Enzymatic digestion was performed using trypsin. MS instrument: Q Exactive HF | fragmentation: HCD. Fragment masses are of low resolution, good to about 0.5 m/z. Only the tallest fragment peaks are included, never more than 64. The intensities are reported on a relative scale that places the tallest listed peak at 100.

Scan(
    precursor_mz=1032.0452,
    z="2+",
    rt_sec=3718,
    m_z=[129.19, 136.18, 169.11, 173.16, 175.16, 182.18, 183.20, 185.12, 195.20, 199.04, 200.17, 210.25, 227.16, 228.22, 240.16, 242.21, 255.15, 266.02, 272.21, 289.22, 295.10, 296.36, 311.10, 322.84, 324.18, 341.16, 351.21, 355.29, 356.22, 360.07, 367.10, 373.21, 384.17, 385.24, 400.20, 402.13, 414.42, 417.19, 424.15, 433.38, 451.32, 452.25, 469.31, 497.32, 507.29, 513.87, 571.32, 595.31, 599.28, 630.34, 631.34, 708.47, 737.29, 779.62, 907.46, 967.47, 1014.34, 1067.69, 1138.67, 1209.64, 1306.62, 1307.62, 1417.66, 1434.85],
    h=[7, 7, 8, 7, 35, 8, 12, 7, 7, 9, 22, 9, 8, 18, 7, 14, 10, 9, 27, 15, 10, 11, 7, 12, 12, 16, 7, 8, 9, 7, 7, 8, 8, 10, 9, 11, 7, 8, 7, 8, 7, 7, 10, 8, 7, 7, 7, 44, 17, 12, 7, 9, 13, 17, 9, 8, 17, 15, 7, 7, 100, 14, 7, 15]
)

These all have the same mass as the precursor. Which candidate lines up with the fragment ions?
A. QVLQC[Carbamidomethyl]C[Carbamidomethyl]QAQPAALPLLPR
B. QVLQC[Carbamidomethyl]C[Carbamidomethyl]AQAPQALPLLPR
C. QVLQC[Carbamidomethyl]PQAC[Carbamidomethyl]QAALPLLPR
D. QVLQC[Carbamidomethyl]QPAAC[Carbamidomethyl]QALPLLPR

D, which is QVLQC[Carbamidomethyl]QPAAC[Carbamidomethyl]QALPLLPR.

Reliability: 99%
Identified fragments: 175.16 y1; 200.17 a2; 210.25 b2-H2O; 228.22 b2; 255.15 y2-NH3; 272.21 y2; 324.18 b3-NH3; 341.16 b3; 385.24 y3; 451.32 b4-H2O; 452.25 b4-NH3; 469.31 b4; 595.31 y5; 708.47 y6; 779.62 y7; 907.46 b8-H2O; 1067.69 y9; 1138.67 y10; 1209.64 y11; 1306.62 y12; 1307.62 y12 M+1; 1434.85 y13